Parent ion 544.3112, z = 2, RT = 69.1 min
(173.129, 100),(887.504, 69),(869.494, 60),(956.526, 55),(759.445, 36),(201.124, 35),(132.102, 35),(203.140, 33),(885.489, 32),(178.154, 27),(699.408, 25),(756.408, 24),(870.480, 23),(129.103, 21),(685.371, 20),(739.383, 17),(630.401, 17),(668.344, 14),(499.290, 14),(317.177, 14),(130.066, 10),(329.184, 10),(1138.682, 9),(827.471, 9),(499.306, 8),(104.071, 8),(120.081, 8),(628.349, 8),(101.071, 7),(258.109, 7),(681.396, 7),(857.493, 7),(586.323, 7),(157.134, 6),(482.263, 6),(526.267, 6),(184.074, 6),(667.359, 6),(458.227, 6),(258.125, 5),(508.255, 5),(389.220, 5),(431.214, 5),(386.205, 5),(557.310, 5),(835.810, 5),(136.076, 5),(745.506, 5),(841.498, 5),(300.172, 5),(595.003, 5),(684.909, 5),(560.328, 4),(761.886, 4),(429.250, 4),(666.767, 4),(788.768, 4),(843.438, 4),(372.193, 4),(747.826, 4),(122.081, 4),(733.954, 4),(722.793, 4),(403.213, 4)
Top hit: SLQEKLWAI
Reliability: confident
Modified residues: none
Elemental formula: C51H82N12O14
Monoisotopic mass: 1086.6073 Da
Bonds covered: 7 of 8
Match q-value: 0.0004
Protein's organism: Homo sapiens
Order not fixed by the main ion series: S1-L2
Annotation: 101.071: Imm-Q, 132.102: y1, 173.129: a2, 201.124: b2, 203.140: y2, 258.109: internal QE, 258.125: internal WA, 300.172: internal LW, 329.184: b3, 386.205: internal QEK, 389.220: y3, 458.227: b4, 499.290: internal LQEK, 499.306: internal KLWA, 557.310: internal EKLW, 586.323: b5, 630.401: y5, 681.396: b6-H2O, 699.408: b6, 759.445: y6, 857.493: a7, 869.494: y7-H2O, 870.480: y7-NH3, 885.489: b7, 887.504: y7, 956.526: b8

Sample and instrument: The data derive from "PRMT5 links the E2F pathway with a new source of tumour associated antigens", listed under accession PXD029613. Taxon: Homo sapiens. Sample conditions: strain: HCT116; material: colon cancer cells. There was no protease digestion in this experiment. Note that the instrument was Orbitrap Fusion Lumos.